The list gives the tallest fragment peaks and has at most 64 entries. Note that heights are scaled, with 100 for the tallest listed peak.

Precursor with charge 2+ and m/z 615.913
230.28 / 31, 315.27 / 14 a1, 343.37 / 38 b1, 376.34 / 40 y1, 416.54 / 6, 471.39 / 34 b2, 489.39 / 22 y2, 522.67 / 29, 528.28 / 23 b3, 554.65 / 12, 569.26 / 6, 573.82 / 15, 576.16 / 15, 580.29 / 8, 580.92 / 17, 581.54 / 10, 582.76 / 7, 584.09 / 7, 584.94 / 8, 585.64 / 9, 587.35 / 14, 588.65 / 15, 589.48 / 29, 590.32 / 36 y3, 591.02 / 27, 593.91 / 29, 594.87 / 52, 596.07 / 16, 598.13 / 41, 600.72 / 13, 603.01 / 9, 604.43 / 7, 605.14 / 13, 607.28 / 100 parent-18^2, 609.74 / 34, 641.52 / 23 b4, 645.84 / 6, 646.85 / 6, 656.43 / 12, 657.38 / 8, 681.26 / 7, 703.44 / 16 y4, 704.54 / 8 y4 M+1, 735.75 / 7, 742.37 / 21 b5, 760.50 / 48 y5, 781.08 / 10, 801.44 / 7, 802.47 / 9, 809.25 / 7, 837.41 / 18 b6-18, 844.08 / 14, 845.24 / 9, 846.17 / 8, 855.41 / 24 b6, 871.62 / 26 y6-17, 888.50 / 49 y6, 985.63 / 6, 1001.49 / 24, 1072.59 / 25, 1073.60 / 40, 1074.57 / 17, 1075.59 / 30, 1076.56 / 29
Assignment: [+229.1629]-LQGLTLK[+229.1629]
Match probability: 99%
Competing matches: none
PTMs: a TMT 6/10/11-plex tag on the N-terminus and a TMT 6/10/11-plex tag on K7 | Molecular formula: C51[13C]8H105N11[15N]2O14 | Matched intensity: 41% | Bonds covered: 6 of 6 | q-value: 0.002 | Protein: Glutamate receptor ionotropic, delta-1 (Grid1, Q61627) | Observed mass: 1229.811 Da | Order not fixed by the main ion series: none

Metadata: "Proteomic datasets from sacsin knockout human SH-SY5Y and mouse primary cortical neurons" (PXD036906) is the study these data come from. The sample was prepared from Mus musculus. Protease: trypsin. Precursors were fragmented using CID. Fragment m/z values are accurate only to about 0.5.